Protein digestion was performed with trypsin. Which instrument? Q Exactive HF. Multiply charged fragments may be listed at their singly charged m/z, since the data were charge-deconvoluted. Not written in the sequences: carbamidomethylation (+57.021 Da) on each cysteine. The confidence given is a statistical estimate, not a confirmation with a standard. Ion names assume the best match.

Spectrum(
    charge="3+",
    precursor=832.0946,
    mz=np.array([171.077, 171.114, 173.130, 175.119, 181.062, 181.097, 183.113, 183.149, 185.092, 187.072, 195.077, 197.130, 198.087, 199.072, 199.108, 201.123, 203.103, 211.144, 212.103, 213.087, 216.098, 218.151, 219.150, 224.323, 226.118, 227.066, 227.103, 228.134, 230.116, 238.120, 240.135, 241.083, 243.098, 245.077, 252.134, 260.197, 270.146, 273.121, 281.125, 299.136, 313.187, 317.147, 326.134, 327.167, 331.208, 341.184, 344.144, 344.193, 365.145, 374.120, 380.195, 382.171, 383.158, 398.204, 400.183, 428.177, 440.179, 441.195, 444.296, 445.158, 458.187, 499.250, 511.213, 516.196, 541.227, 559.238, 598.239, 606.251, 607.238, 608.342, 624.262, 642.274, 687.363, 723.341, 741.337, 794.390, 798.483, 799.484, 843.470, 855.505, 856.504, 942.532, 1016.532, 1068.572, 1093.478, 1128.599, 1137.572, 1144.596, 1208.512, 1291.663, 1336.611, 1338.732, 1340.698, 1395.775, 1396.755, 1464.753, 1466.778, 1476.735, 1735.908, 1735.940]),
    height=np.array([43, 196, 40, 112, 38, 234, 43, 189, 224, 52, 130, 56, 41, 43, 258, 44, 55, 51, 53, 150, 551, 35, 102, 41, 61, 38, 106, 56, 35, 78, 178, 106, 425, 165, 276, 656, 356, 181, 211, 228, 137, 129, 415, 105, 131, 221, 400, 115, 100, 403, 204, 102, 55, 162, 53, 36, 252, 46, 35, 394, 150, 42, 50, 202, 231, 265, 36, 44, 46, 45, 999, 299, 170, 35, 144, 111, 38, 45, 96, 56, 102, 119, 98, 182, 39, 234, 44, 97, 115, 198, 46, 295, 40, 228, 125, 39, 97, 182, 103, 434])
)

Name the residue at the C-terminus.
Lysine, i.e. K.

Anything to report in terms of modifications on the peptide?
Yes, record acetylation on the N-terminus.

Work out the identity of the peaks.
260.197 is y2 +LK; 687.363 is y6; 344.193 is y6^2+; 843.470 is y7 +R; 942.532 is y8 +V; 1128.599 is y10 +GE; 1338.732 is y12 +PI; 1395.775 is y13 +G; 1466.778 is y14 +A; 1735.940 is y17 +PTA; 243.098 is b2 +[+42.0106]-AE; 344.144 is b3 +T; 458.187 is b4 +N; 559.238 is b5 +T; 326.134 is b3-H2O; 440.179 is b4-H2O; 541.227 is b5-H2O; 642.274 is b6-H2O; 741.337 is b7-H2O; 226.118 is internal AGP; 252.134 is internal PTA-H2O; 270.146 is internal PTA; 299.136 is internal TNT-H2O; 317.147 is internal TNT; 341.184 is internal PTAA; 398.204 is internal PTAAG; 428.177 is internal PSQD

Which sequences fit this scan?
[+42.0106]-AETNTTVPTAAGPIGEVRPSQDLK, 99%

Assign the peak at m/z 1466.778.
Peak m/z 1466.778 -> y14: the last 14 residues (AGPIGEVRPSQDLK), charge 1+.

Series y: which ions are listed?
y2, y6, y7, y8, y10, y12, y13, y14 and y17.